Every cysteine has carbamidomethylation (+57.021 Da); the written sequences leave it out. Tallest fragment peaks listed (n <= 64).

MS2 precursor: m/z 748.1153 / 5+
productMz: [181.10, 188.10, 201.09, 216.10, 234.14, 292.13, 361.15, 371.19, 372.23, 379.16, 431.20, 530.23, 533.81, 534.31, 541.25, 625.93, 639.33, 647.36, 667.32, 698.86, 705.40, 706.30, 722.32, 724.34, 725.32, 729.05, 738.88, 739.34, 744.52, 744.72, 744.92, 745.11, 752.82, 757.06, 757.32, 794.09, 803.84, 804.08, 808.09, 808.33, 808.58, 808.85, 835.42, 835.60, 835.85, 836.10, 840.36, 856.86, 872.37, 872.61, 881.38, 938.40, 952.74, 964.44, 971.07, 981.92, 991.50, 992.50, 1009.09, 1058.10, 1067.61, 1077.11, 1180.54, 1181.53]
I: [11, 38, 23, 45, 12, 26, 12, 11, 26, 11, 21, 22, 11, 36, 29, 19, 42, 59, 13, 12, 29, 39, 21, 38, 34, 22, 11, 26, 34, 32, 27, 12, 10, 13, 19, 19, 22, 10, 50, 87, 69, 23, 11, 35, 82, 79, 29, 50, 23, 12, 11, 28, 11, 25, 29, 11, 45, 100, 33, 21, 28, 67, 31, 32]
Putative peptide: NTYQGFNGMDRDYGPGSYGGMDRDYGHGSYGGQR at M+1 (prob. 75%) / NTYQGFN[+0.9840]GMDRDYGPGSYGGMDRDYGHGSYGGQR (prob. 15%)
From protein: DBIRD complex subunit ZNF326 (ZNF326, Q5BKZ1)
Location: 14-47
Taxon: Homo sapiens
Observed mass: 3735.540 Da (M+1 peak)
Fragment ions (best match):
| m/z | ion |
|---|---|
| 188.10 | a2 |
| 216.10 | b2 |
| 361.15 | b3-18 |
| 379.16 | b3 |
| 431.20 | y8^2 |
| 541.25 | y10^2 |
| 625.93 | y17^3 |
| 667.32 | y6 |
| 706.30 | y20^3 |
| 724.34 | y7 |
| 725.32 | y21^3 |
| 744.52 | parent-17^5 |
| 744.72 | parent-17^5 13C |
| 808.33 | b7-17 |
| 856.86 | y16^2 |
| 938.40 | y17^2 |
| 971.07 | y27^3 |
| 981.92 | y18^2 |
| 1009.09 | y28^3 |
| 1058.10 | y29^3 |
| 1077.11 | y30^3 |

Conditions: Sample origin: Homo sapiens. Experimental condition: material: cell lysate tryptic digest; method: 1D RP UHPLC-MS/MS, 90 min gradient. The peptides come from proteins digested with trypsin. The technique used to fragment the peptides was HCD.